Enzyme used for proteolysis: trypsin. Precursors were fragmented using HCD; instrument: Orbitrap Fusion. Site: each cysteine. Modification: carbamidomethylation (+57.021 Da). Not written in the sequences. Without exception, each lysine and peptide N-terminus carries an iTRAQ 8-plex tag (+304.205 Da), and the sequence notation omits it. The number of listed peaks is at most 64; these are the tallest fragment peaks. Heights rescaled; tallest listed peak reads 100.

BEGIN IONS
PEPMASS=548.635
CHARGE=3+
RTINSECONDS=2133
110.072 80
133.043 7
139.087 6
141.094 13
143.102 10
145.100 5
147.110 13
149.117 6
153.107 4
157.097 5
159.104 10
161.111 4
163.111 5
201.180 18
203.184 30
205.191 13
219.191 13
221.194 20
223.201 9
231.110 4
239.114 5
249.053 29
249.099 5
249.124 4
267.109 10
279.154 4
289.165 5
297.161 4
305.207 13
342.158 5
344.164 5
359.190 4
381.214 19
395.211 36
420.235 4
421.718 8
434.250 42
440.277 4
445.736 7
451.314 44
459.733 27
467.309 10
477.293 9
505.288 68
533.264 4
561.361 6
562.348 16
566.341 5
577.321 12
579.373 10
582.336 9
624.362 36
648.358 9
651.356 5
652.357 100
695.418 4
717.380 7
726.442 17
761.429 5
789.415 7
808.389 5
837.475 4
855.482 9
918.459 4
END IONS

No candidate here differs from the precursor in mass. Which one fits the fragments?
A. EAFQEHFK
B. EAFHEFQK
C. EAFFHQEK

EAFHEFQK, listed as B.

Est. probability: 0.99
Peak assignments:
| m/z | ion |
|---|---|
| 110.072 | imm. H |
| 239.114 | int HE-CO |
| 249.099 | int HE-H2O |
| 267.109 | int HE |
| 395.211 | b(4)++ |
| 434.250 | b(1) |
| 451.314 | y(1) |
| 459.733 | b(5)++ |
| 477.293 | a(2) |
| 505.288 | b(2) |
| 533.264 | b(6)++ |
| 561.361 | y(2)-H2O |
| 562.348 | y(2)-NH3 |
| 579.373 | y(2) |
| 624.362 | a(3) |
| 652.357 | b(3) |
| 726.442 | y(3) |
| 789.415 | b(4) |
| 837.475 | y(4)-H2O |
| 855.482 | y(4) |
| 918.459 | b(5) |